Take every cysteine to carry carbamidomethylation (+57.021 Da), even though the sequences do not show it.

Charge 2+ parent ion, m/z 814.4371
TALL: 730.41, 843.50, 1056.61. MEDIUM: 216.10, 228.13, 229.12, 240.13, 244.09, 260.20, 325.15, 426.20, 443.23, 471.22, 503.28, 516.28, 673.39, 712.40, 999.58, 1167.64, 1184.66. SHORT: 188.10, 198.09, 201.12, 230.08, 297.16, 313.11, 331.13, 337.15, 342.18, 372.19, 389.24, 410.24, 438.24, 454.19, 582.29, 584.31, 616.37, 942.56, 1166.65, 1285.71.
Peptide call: LDNTQGGVIGGINEKL (confident, 99%)
Elemental formula: C69H118N20O25
Precursor error: +1.2 ppm
Share of listed intensity explained: 81%
Backbone bonds with an ion: 13 of 15
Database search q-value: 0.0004
Species: Caenorhabditis elegans
What each peak is: 188.10: int NT-CO; 198.09: int NT-H2O; 201.12: a(2); 216.10: int NT; 228.13: int IN; 229.12: b(2); 230.08: int DN; 244.09: int NE; 260.20: y(2); 313.11: int DNT-H2O; 325.15: b(3)-H2O; 331.13: int DNT; 342.18: int QGGV; 372.19: int NEK; 389.24: y(3); 426.20: b(4)-H2O; 503.28: y(4); 616.37: y(5); 673.39: y(6); 712.40: y(7)-H2O; 730.41: y(7); 843.50: y(8); 942.56: y(9); 999.58: y(10); 1056.61: y(11); 1166.65: y(12)-H2O; 1167.64: y(12)-NH3; 1184.66: y(12); 1285.71: y(13)

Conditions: Taxon: Caenorhabditis elegans. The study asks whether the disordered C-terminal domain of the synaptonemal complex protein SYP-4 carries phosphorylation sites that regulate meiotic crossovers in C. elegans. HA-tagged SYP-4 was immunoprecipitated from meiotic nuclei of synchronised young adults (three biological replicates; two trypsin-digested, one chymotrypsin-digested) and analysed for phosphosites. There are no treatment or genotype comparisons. Meiotic nuclei isolated from young adults; anti-HA immunoprecipitation of SYP-4::HA, SDS-PAGE, in-gel trypsin or chymotrypsin digestion; nanoLC C18 (HSS T3) coupled to Orbitrap Fusion Lumos, positive mode, data-dependent MS/MS; Mascot search with phospho (STY). The sample: strain: syp-4::ha(ie29); gfp::cosa-1(meIs8); genotype: HA-tagged SYP-4, GFP-tagged COSA-1; material: meiotic nuclei from germline; time: young adult (48 hours after L1); medium: peptone-enriched nematode growth medium with E. coli OP50; treatment: bait: anti-HA antibody (SYP-4::HA); extract: anti-HA immunoprecipitation, in-gel digestion. Cleavage enzyme: chymotrypsin.